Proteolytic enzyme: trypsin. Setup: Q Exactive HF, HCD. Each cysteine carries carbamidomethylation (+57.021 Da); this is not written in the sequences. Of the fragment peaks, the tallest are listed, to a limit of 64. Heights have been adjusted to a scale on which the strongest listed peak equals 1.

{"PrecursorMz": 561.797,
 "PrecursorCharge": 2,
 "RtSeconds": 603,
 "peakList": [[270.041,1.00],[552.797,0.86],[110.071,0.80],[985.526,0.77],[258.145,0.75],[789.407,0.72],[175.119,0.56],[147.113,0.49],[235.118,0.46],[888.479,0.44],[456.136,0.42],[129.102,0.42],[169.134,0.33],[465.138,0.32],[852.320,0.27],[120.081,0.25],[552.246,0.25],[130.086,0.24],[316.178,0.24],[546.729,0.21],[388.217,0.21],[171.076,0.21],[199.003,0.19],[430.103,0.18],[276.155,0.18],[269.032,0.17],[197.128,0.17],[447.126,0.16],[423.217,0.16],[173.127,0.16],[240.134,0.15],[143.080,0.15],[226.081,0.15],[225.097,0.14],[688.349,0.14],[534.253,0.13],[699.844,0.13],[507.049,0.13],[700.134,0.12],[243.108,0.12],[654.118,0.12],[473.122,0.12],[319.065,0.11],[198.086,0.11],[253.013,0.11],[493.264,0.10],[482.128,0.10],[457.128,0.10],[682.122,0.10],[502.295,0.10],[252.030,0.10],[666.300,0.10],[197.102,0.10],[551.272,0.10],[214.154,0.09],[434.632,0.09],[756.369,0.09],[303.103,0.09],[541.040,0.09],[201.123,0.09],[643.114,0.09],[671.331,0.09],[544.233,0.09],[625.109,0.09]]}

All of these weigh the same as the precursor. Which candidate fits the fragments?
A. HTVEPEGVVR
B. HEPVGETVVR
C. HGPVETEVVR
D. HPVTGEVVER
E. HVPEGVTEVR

D, which is HPVTGEVVER.

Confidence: 0.99
Peak identities: 552.797 parent-H2O^2; 110.071 Imm-H; 985.526 y9; 258.145 VTG internal; 789.407 y7; 175.119 y1; 235.118 b2; 888.479 y8; 316.178 y5^2; 240.134 VTG-H2O internal; 688.349 y6; 493.264 y9^2; 502.295 y4; 671.331 y6-NH3